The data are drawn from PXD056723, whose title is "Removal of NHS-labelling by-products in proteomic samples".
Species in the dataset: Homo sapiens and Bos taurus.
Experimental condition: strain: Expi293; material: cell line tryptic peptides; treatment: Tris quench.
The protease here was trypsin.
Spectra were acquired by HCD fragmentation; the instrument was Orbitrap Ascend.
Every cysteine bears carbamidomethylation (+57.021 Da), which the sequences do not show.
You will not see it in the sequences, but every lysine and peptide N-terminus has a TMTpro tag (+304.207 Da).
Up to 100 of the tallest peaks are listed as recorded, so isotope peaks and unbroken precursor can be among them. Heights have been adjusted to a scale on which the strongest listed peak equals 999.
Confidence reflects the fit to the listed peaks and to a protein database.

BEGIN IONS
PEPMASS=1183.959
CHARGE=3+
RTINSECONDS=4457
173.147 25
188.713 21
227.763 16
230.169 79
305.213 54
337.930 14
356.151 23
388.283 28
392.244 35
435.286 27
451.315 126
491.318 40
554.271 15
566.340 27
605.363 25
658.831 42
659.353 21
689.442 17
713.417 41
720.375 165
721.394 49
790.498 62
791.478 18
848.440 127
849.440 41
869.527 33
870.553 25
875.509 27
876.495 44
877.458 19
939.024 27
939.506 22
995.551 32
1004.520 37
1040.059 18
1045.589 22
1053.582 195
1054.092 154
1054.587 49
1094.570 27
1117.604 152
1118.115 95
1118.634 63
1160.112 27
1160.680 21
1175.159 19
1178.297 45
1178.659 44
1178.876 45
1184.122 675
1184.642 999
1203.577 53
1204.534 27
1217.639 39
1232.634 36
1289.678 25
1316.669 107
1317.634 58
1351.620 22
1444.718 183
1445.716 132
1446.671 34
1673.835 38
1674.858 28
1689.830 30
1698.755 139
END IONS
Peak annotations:
mz,ion
1053.582,b14²⁺
1444.718,y9
720.375,b4
1054.092,b14²⁺ 13C
1117.604,y6
1445.716,y9 13C
848.440,b5
451.315,y1
1316.669,b10
305.213,tag ion
1203.577,b9
1054.587,b14²⁺ 13C2
1178.297,parent-NH3³⁺
876.495,y4
713.417,y3
849.440,b5 13C
491.318,b2
1673.835,b13
1004.520,y5
1232.634,y7
392.244,b1
995.551,y11²⁺
566.340,y2
939.024,y10²⁺
605.363,b3
356.151,int PSGN
Assignment: SVNDQPSGNLPFLKPDDIQYFDK (0.99)
Modified residues: only the fixed ones | Chemical formula: C143[13C]21H252N32[15N]6O48 | Monoisotopic mass: 3548.8973 Da | Matched intensity: 40% | Backbone bonds with an ion: 17 of 22 | Residues the ladder does not order: P6-N9, P11-F12, P15-D16